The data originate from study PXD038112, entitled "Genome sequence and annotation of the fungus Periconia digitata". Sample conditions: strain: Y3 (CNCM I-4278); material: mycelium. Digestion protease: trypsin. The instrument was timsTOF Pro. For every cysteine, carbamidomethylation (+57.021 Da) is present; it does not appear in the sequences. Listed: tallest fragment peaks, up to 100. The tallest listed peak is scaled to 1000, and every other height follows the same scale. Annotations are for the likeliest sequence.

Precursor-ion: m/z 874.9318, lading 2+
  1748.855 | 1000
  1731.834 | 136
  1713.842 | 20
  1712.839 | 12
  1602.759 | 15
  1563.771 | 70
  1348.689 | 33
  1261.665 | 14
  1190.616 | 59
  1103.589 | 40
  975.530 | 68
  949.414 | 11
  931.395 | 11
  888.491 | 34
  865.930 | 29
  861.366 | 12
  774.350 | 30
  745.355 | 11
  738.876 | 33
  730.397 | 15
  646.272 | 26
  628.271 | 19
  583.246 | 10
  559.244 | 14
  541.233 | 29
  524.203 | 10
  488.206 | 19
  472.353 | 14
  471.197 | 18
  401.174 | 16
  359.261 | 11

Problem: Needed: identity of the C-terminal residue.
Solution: Lysine (K)

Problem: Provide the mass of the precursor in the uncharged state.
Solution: 1747.849 Da; that is (m/z − 1.00728) times 2.

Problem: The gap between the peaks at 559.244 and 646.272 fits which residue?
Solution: gap=87.028; residue=serine (S); residue mass=87.032

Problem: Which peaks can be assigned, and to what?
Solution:
y3 359.261
b4 401.174
y4 472.353
b5 488.206
b6-H2O 541.233
b6 559.244
b7-H2O 628.271
b7 646.272
y14^2+ 738.876
b8 774.350
b9 861.366
prec-H2O^2+ 865.930
y8 888.491
y9 975.530
y10 1103.589
y11 1190.616
y12 1261.665
y13 1348.689
y15 1563.771
b16 1602.759
prec 1748.855

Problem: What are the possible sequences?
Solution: ANSQSASQSSAEEILVK [almost certain]

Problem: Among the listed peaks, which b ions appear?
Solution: b4, b5, b6, b7, b8, b9 and b16.